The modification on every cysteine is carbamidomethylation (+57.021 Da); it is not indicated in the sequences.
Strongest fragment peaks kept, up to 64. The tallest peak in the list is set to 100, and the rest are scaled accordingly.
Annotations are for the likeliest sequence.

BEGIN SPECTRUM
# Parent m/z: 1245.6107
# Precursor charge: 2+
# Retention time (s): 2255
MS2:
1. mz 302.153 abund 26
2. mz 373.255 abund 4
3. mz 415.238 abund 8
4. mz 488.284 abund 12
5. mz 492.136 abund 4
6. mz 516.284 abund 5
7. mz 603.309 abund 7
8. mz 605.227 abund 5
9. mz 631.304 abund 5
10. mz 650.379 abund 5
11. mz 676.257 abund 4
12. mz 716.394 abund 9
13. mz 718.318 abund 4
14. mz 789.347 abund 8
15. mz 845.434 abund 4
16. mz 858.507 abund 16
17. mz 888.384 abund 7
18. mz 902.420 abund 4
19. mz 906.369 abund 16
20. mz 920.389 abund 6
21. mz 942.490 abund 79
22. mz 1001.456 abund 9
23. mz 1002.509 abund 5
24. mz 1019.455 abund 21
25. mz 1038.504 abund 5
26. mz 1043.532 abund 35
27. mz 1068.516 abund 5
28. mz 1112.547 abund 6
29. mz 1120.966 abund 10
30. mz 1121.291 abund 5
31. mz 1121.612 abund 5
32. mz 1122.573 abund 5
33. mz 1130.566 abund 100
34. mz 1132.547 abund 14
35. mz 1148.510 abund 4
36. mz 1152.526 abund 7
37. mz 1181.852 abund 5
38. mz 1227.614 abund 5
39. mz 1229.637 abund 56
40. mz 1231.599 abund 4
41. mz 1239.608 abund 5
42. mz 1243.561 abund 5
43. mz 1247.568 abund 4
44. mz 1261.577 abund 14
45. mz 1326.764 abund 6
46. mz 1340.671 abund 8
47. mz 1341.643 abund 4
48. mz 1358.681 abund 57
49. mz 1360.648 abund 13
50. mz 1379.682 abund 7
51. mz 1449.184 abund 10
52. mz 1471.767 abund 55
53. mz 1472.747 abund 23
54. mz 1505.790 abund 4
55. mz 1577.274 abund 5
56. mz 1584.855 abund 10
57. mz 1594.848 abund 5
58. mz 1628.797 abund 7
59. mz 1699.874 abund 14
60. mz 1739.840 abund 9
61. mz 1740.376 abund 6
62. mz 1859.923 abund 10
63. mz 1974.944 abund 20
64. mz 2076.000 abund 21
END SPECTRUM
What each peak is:
y3 +VVR	373.255
y4 +D	488.284
y5 +D	603.309
y6 +L	716.394
y7 +E	845.434
y8 +P	942.490
y9 +T	1043.532
y10 +S	1130.566
y11 +V	1229.637
y12 +E	1358.681
y13 +L	1471.767
y14 +I	1584.855
y15 +D	1699.874
y16 +C	1859.923
y17 +D	1974.944
y18 +T	2076.000
y18++	1038.504
b3 +MVA	302.153
b4 +L	415.238
b5 +T	516.284
b6 +D	631.304
b8 +CD	906.369
b9 +I	1019.455
b10 +L	1132.547
b11 +E	1261.577
b12 +V	1360.648
y10-H2O	1112.547
y12-H2O	1340.671
y12-NH3	1341.643
b11-H2O	1243.561
internal TDCD	492.136
Top hit: MVALTDCDILEVSTPELDDVVR, probability 99%
Molecular formula: C105H176N26O39S2 | Monoisotopic mass: 2489.2029 Da | Mass error: +1.6 ppm | Intensity explained: 75% | Protein: Cupin domain protein (MXAN_3503, Q1D6M6) | Species: Myxococcus xanthus | Observed mass: 2489.207 Da

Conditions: The material is from Myxococcus xanthus DK 1622. Conditions of this sample: strain: DK1622 background; material: cells. Protein cleavage by trypsin. For these measurements the instrument was Orbitrap Exploris 480 and fragmentation was done by HCD.